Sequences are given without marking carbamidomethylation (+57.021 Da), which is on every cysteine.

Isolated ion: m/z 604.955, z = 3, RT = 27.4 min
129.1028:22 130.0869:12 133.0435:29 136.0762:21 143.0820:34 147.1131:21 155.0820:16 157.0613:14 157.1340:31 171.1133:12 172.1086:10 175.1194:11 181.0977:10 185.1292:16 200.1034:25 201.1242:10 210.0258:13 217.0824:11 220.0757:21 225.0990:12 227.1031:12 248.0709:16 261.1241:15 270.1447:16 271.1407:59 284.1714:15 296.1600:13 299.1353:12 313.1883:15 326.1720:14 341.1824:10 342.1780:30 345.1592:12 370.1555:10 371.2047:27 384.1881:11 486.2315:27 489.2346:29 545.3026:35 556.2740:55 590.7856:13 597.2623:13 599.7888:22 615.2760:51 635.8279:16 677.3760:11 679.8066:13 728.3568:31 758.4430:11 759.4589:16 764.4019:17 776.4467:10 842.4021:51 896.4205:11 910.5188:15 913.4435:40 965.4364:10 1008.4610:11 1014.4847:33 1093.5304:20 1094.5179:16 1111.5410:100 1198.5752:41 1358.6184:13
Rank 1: AAQALCSPTANLEDSHK (secure, 99%)
Explained intensity: 69%
Backbone bonds with an ion: 15 of 16
Observed mass: 1811.843 Da
Identified fragments:
| m/z | ion |
|---|---|
| 147.1131 | y1 |
| 284.1714 | y2 |
| 371.2047 | y3 |
| 486.2315 | y4 |
| 615.2760 | y5 |
| 728.3568 | y6 |
| 842.4021 | y7 |
| 913.4435 | y8 |
| 1014.4847 | y9 |
| 1111.5410 | y10 |
| 556.2740 | y10^2 |
| 599.7888 | y11^2 |
| 679.8066 | y12^2 |
| 143.0820 | b2 |
| 271.1407 | b3 |
| 342.1780 | b4 |
| 129.1028 | y1-H2O |
| 130.0869 | y1-NH3 |
| 597.2623 | y5-H2O |
| 299.1353 | y5-H2O^2 |
| 896.4205 | y8-NH3 |
| 1093.5304 | y10-H2O |
| 1094.5179 | y10-NH3 |
| 590.7856 | y11-H2O^2 |
| 157.1340 | internal AL-CO |
| 172.1086 | internal AQ-CO |
| 185.1292 | internal AL |
| 200.1034 | internal AQ |
| 220.0757 | internal CS-CO |
| 225.0990 | internal SH |
| 248.0709 | internal CS |
| 270.1447 | internal PTA |
| 313.1883 | internal QAL |
| 345.1592 | internal ALC |
| 384.1881 | internal PTAN |
| 133.0435 | immonium C(cam) |

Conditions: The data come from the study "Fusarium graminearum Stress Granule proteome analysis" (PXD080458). Sample species: Fusarium graminearum. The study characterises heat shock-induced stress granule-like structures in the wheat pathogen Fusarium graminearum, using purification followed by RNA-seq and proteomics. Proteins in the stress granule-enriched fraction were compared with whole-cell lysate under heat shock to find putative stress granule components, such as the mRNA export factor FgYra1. Recorded for this sample: extract: stress granule-enriched fraction. Digested with trypsin. Acquisition instrument: Q Exactive.